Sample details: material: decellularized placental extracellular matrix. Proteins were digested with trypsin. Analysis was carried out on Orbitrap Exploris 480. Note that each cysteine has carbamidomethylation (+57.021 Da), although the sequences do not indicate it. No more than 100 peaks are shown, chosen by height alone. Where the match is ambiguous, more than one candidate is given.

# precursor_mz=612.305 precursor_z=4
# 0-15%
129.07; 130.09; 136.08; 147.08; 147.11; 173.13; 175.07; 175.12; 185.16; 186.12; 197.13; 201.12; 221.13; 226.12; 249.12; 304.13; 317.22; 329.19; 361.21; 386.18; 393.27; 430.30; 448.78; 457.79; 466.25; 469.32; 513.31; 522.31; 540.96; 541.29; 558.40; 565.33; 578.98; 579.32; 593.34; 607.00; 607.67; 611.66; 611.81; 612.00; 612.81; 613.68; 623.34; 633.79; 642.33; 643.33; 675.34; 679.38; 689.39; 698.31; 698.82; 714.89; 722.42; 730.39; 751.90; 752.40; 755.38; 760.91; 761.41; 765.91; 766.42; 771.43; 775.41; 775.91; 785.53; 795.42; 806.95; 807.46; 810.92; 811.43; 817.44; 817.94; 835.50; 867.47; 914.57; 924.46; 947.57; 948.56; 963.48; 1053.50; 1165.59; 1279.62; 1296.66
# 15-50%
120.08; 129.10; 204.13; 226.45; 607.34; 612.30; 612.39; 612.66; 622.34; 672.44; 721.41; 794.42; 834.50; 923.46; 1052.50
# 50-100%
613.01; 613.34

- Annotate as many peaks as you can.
  175.12,y(1) +R
329.19,y(3) +GP
466.25,y(4) +H
622.34,y(6) +GV
721.41,y(7) +V
361.21,y(7)²⁺
834.50,y(8) +L
947.57,y(9) +L
642.33,y(18)³⁺
675.34,y(19)³⁺ +V
175.07,b(2) +SS
304.13,b(3)-H2O
147.08,a(2)
120.08,imm(F)
623.34,y(6) 13C
722.42,y(7) 13C
835.50,y(8) 13C
948.56,y(9) 13C

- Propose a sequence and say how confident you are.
  1) SSFTVDCSKAGNNMLLVGVHGPR, confident, 99%

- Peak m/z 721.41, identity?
  At m/z 721.41: y(7), corresponding to the last 7 residues (VGVHGPR), charge 1+.